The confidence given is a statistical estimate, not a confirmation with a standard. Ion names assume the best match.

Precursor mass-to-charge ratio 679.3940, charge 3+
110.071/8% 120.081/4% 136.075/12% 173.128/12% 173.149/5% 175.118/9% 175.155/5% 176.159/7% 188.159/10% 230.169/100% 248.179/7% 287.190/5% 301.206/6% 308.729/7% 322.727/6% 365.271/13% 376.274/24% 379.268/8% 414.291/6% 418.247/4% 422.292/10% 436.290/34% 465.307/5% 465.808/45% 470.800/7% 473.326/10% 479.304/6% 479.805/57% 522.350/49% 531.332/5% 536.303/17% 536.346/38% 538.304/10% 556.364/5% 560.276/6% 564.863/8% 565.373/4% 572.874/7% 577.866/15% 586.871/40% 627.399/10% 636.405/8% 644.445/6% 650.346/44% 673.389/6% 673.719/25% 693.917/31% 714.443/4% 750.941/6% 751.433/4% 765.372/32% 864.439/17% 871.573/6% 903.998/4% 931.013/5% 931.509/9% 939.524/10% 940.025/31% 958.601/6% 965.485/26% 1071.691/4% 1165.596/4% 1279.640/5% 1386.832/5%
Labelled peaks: cleaved tag = 230.169 | b1 = 287.190 | b2++ = 322.727 | y1 = 376.274 | b3++ = 379.268 | b4++ = 436.290 | b5-H2O++ = 470.800 | b5++ = 479.805 | y2 = 536.303 | b6++ = 536.346 | b7-H2O++ = 577.866 | b7++ = 586.871 | b8-H2O++ = 627.399 | b8++ = 636.405 | b2 = 644.445 | y3 = 650.346 | parent-H2O+++ = 673.389 | parent-NH3+++ = 673.719 | b9++ = 693.917 | b10++ = 750.941 | y4 = 765.372 | y5 = 864.439 | b4 = 871.573 | b5 = 958.601 | y6 = 965.485 | b6 = 1071.691 | y8 = 1165.596 | y9 = 1279.640 | b9 = 1386.832
Rank 1: [TMT6plex]-GK[TMT6plex]INSITVDNC[Carbamidomethyl]K[TMT6plex] [0.99]
Chemical formula: C79[13C]12H157N20[15N]3O26S | Precursor mass error: -5.0 ppm | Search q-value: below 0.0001 | From protein: Adenylyl cyclase-associated protein 1 (Cap1, P40124) | Organism: Mus musculus

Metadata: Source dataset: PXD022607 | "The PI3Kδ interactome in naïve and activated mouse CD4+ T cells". The material is from Mus musculus. Experimental condition: material: CD4+ T cell blasts; extract: streptavidin affinity purification; mixed: p110δ-AviTag vs control pull-down, unstimulated vs TCR-stimulated. Cleaved with trypsin. Mass spectrometer: Q Exactive Plus. Fragmentation method: HCD.